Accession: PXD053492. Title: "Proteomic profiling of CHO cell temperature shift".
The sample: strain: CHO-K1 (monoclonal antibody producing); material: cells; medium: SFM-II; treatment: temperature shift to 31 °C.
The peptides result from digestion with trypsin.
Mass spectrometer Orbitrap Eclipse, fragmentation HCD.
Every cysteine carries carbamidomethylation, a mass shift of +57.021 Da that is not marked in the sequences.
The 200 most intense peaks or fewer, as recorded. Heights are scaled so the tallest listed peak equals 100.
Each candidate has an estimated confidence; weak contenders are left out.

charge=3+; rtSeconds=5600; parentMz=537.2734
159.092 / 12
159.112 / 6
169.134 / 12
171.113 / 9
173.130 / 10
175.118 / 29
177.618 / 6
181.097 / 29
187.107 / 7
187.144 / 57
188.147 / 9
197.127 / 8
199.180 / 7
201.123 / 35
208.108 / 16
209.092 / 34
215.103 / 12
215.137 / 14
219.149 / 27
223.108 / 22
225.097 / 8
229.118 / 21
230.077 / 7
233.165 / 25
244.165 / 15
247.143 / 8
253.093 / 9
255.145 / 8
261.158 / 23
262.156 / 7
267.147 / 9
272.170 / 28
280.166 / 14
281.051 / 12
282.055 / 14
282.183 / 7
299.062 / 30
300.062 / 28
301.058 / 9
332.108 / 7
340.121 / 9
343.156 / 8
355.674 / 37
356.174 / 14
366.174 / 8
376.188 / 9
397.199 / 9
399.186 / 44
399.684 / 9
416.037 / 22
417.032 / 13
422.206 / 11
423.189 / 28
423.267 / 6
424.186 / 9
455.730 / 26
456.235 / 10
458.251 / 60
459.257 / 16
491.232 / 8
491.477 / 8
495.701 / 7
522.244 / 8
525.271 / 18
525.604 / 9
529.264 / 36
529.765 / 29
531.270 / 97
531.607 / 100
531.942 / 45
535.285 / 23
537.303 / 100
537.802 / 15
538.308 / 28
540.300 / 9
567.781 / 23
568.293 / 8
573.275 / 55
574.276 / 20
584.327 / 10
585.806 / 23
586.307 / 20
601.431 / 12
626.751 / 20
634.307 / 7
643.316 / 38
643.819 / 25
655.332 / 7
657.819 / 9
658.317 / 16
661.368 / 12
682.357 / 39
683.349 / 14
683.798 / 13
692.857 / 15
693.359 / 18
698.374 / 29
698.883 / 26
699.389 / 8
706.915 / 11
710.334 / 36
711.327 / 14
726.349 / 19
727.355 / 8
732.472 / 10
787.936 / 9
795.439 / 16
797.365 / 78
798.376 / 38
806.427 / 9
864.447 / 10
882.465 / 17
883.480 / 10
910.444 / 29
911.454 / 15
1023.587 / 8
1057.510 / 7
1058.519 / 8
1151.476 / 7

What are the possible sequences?
QPVDIFLSHDWPR
Confidence in the match: 99%

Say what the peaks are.
prec-H2O³⁺ 13C	531.607
prec-H2O³⁺	531.270
y6	797.365
y3	458.251
y4	573.275
prec-H2O³⁺ 13C2	531.942
y6²⁺	399.186
b6-H2O	682.357
y10²⁺	643.316
y5²⁺	355.674
y5	710.334
y8²⁺	529.264
internal-LS	201.123
b2-NH3	209.092
y8²⁺ 13C	529.765
y1	175.118
y7	910.444
y2	272.170
b4-NH3	423.189
y7²⁺	455.730
y10²⁺ 13C	643.819
internal-IF-CO	233.165
internal-IF	261.158
b5-H2O	535.285
b10-H2O²⁺	567.781
y9²⁺	585.806
internal-DI	229.118
y4 13C	574.276
y9²⁺ 13C	586.307
y11²⁺ 13C	693.359
b8-H2O	882.465
b2-H2O	208.108
b7-H2O	795.439
y3 13C	459.257
y7 13C	911.454
y11²⁺	692.857
y5²⁺ 13C	356.174
b6-NH3	683.349
internal-PV-CO	169.134
imm W	159.092
internal-VD	215.103
b4-H2O	422.206
y7²⁺ 13C	456.235
internal-LS-CO	173.130
y6²⁺ 13C	399.684
internal-HD	253.093
internal-SHD	340.121
internal-DIF	376.188
y8 13C	1058.519
internal-PV	197.127
internal-SH	225.097
y2-NH3	255.145
internal-VD-CO	187.107
y10-H2O²⁺	634.307
y8	1057.510